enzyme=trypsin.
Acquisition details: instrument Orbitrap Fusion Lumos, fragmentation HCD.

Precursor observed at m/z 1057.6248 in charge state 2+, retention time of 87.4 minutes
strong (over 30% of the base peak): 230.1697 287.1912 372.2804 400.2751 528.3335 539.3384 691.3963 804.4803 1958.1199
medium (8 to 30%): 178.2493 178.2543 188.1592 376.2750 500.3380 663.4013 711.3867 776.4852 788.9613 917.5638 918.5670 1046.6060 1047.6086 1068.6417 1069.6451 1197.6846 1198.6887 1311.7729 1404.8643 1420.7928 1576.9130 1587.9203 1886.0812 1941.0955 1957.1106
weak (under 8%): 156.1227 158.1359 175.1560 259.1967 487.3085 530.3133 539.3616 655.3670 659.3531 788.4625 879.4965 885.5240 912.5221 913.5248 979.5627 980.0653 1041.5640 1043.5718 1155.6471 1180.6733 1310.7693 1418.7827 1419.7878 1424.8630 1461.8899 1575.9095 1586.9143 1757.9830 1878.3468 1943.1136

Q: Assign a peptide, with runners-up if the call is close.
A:
1) (+229.16)-GLQYLLEK(+229.16)GDYK(+229.16), 99%

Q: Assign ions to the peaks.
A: 230.1697 -> whole tag | 539.3384 -> y2 | 528.3335 -> b3 | 691.3963 -> b4 | 804.4803 -> b5 | 400.2751 -> b2 | 287.1912 -> b1 | 372.2804 -> a2 | 663.4013 -> a4 | 376.2750 -> y1 | 711.3867 -> y4 | 1198.6887 -> y6 iso1 | 917.5638 -> b6 | 500.3380 -> a3 | 1197.6846 -> y6 | 1068.6417 -> y5 | 776.4852 -> a5 | 1046.6060 -> b7 | 259.1967 -> a1 | 788.4625 -> b10²⁺ | 1575.9095 -> b10 | 530.3133 -> internal K(+229.16)GD | 1586.9143 -> y9 | 1310.7693 -> y7 | 659.3531 -> internal EK(+229.16)GD | 487.3085 -> internal EK(+229.16)

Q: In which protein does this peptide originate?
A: Beta-crystallin B2 (CRYBB2, P43320, Homo sapiens), residues 161 to 172 (other genes whose proteins hold it: 1).

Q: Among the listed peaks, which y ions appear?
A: y1, y2, y4, y5, y6, y7 and y9.

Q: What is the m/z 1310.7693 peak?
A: The ion y7 accounts for m/z 1310.7693: the last 7 residues (LEKGDYK), charge 1+.